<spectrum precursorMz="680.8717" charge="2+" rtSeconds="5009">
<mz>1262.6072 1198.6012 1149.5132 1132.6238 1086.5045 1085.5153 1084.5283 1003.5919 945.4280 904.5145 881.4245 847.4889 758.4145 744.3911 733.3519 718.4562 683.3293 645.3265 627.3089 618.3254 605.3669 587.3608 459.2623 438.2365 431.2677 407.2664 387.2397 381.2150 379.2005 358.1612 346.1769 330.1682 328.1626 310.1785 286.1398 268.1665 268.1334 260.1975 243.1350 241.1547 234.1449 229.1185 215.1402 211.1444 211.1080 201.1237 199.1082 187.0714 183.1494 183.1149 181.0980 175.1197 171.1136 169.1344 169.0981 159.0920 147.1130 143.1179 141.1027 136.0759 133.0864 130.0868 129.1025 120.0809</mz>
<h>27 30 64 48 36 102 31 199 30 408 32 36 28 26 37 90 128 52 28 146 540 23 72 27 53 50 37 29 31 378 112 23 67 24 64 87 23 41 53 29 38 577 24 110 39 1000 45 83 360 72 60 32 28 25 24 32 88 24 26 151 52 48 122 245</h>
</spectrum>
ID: DLEVGEIPTFIK
Match confidence: 0.99
Next best: n/a
Mods: none
Molecular formula: C63H101N13O20
Calculated monoisotopic mass: 1359.7286 Da
Precursor mass error: +0.2 ppm
Neutral mass: 1359.729 Da
Specificity: one end was not made by the enzyme
Order not shown by the fragments: D1-L2, P8-T9
Interpreted peaks: immonium F at 120.0809, y1-H2O at 129.1025, y1-NH3 at 130.0868, y1 at 147.1130, internal PT-CO at 171.1136, internal PT-H2O at 181.0980, internal IP-CO at 183.1494, internal GE at 187.0714, internal PT at 199.1082, a2 at 201.1237, b2-H2O at 211.1080, internal IP at 211.1444, internal LE-CO at 215.1402, b2 at 229.1185, internal LE at 243.1350, y2 at 260.1975, internal EVG at 286.1398, a3 at 330.1682, internal PTF at 346.1769, b3 at 358.1612, y3 at 407.2664, internal IPTF at 459.2623, y5-H2O at 587.3608, y5 at 605.3669, y6 at 718.4562, y7 at 847.4889, y8 at 904.5145, y9 at 1003.5919, y10 at 1132.6238

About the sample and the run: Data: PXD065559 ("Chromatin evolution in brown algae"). The study surveys histone post-translational modifications across brown algae and an outgroup to trace chromatin evolution. Histones from fertile gametophytes of several species were profiled by mass spectrometry to identify modifications, alongside ChIP-seq and RNA-seq. enzyme=trypsin. Precursors were fragmented using HCD.